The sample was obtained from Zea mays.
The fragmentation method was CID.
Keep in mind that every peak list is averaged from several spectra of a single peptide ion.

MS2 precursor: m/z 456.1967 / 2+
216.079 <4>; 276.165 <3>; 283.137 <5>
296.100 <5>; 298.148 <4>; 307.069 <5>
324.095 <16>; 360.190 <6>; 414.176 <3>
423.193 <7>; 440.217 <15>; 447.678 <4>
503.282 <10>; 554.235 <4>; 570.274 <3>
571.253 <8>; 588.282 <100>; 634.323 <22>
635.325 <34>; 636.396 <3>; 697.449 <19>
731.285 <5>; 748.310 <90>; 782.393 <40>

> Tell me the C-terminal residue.
That is arginine (R).

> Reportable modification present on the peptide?
Yes, specifically carbamidomethylation on C2.

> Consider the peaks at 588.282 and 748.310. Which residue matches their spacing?
Gap of 160.028 observed, consistent with residue mass 160.031 for cysteine (C) with carbamidomethylation.

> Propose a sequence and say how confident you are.
YC(cam)MPNAR - 98%

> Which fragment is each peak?
ion	m/z
y3	360.190
y5	588.282
y6	748.310
b2	324.095
y4-NH3	440.217
y5-NH3	571.253
y6-NH3	731.285
a2	296.100
precursor-NH3++	447.678
int PNA	283.137
int MPNA	414.176

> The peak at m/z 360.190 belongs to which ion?
m/z 360.190 corresponds to y3, i.e. the last 3 residues (NAR), charge 1+.

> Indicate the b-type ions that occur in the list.
b2.

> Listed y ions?
y3, y5 and y6.